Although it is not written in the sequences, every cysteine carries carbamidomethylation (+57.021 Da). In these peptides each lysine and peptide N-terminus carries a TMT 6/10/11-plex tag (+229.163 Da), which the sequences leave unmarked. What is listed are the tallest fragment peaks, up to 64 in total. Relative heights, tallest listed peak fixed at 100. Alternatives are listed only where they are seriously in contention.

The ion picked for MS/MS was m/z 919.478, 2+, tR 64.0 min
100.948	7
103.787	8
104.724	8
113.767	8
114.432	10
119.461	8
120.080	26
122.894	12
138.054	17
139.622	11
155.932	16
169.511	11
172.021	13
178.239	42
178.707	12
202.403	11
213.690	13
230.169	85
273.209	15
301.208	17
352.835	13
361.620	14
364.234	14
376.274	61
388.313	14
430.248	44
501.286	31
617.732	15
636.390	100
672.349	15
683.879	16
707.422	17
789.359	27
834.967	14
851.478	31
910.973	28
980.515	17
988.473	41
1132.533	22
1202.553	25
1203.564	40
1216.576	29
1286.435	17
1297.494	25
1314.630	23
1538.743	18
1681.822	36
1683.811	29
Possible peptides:
* AEAGGGWEGSAPYK (prob. 0.99)
Modifications: only the fixed ones | Calculated mass: 1836.9412 Da | Bond coverage: 9 of 13 | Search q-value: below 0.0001 | Protein: GRAM domain-containing protein (WBP2NL, A0ABI8AF01) | Residues: 118-131 | Observed mass: 1836.941 Da
Annotation: y3 = 636.390, intact tag = 230.169, y1 = 376.274, b2 = 430.248, b3 = 501.286, y6 = 851.478, parent-NH3++ = 910.973, b11 = 1202.553, y7 = 980.515, y4 = 707.422, b1 = 301.208, a1 = 273.209, b6 = 672.349

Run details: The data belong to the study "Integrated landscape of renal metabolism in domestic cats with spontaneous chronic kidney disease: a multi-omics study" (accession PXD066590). Source species: Felis catus. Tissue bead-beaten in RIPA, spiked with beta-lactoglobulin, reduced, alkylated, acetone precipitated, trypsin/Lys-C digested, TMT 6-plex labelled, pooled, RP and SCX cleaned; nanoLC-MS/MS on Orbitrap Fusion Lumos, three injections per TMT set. Digestion enzyme: trypsin. Tandem mass spectra were obtained on Orbitrap Fusion Lumos.